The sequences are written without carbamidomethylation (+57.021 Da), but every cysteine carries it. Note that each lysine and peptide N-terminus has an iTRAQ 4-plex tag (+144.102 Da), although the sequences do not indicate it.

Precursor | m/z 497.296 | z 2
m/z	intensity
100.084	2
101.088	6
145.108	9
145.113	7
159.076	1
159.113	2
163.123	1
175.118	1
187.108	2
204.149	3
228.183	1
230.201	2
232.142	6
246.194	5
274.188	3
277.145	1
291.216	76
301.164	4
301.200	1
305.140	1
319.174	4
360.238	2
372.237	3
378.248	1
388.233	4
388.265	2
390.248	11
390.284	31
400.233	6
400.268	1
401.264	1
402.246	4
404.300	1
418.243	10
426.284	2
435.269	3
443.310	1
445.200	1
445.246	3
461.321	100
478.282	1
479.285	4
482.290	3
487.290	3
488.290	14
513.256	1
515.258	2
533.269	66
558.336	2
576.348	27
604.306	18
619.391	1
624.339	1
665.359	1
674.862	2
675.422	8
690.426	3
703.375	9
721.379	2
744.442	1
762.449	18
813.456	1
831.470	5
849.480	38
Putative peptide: SSVDAVK, 0.99
Modifications: only the fixed ones; Theoretical neutral mass: 992.5746 Da; Cleavages seen: 6 of 6; From protein: Collagen alpha-1(VI) chain (COL6A1, P12109); Residues: 115-121; Protein's organism: Homo sapiens
Peak annotations: {"cleaved tag": 145.108, "internal-SV-28": 159.113, "internal-SV": 187.108, "a1": 204.149, "b1": 232.142, "y1-17": 274.188, "y1": 291.216, "b2-18": 301.164, "b2": 319.174, "a3": 390.248, "y2": 390.284, "b3-18": 400.233, "b3": 418.243, "y3-18": 443.310, "y3": 461.321, "prec-18^2": 488.290, "b4-18": 515.258, "b4": 533.269, "y4-18": 558.336, "y4": 576.348, "b5": 604.306, "y5": 675.422, "b6": 703.375, "y6-18": 744.442, "y6": 762.449}

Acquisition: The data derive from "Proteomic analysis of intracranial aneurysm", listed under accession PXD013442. Sample source (organism): Homo sapiens. Sample conditions: material: brain vessel tissue; groups in itraq mix: control and three intracranial aneurysm subgroups (pooled). Protease: trypsin. Which instrument and fragmentation? LTQ Orbitrap and HCD.